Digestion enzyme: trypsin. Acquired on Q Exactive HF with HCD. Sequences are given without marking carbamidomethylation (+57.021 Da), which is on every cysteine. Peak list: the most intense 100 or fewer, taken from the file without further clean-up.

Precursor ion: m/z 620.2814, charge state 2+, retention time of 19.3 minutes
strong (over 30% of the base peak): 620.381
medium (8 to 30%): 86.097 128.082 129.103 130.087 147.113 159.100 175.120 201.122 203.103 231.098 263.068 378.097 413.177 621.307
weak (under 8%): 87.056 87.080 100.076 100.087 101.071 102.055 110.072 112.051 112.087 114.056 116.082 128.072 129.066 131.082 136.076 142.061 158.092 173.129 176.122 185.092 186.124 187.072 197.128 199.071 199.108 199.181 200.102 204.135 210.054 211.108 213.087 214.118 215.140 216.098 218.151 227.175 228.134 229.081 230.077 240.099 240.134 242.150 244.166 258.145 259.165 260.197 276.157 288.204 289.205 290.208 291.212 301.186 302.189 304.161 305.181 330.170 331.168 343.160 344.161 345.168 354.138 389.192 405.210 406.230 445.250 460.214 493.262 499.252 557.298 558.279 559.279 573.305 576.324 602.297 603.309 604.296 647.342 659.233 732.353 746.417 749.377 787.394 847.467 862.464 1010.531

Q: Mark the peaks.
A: 147.113 -> y1 | 218.151 -> y2 | 305.181 -> y3 | 406.230 -> y4 | 493.262 -> y5 | 749.377 -> y7 | 862.464 -> y8 | 263.068 -> b2 | 378.097 -> b3 | 129.103 -> y1-H2O | 130.087 -> y1-NH3 | 201.122 -> y2-NH3 | 603.309 -> y6-H2O | 604.296 -> y6-NH3 | 732.353 -> y7-NH3 | 199.071 -> b2-CH4SO | 86.097 -> immonium L/I | 101.071 -> immonium Q

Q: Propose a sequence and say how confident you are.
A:
  M(ox)DDIQQSTSAK [near certain]

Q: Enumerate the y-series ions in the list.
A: y1, y2, y3, y4, y5, y7 and y8.

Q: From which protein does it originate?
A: Small Nuclear RNA (snRNA) Associated protein (sna-2, Q94050, Caenorhabditis elegans), residues 228 to 238.

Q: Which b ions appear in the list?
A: b2 and b3.

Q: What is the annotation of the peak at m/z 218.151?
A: The identity of the m/z 218.151 peak is y2: the last 2 residues (AK), charge 1+.